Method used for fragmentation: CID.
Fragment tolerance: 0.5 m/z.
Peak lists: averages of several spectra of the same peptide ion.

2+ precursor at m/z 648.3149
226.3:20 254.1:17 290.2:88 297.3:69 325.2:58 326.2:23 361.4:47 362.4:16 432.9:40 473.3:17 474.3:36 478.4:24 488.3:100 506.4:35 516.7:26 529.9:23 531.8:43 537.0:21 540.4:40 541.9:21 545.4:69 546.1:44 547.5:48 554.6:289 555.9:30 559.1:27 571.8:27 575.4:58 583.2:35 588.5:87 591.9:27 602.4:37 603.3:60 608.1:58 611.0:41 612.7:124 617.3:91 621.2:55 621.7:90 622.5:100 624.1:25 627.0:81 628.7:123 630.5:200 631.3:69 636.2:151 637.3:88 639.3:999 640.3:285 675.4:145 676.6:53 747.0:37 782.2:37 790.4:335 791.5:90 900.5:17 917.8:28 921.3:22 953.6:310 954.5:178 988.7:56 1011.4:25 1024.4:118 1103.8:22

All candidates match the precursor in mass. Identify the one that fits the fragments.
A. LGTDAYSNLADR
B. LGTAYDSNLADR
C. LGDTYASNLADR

Option B, LGTAYDSNLADR. How many b and y ions does each candidate match? 8 for A, 11 for B and 7 for C.

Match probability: 0.99
Peaks accounted for:
- 254.1: b3-H2O
- 290.2: y2
- 325.2: b4-H2O
- 361.4: y3
- 362.4: y3 isotope
- 474.3: y4
- 478.4: a5
- 488.3: b5-H2O
- 506.4: b5
- 554.6: y10-H2O^2
- 588.5: y5
- 591.9: y11^2
- 603.3: b6-H2O
- 621.2: b6
- 639.3: precursor-H2O^2
- 675.4: y6
- 676.6: y6 isotope
- 790.4: y7
- 791.5: y7 isotope
- 953.6: y8
- 954.5: y8 isotope
- 1024.4: y9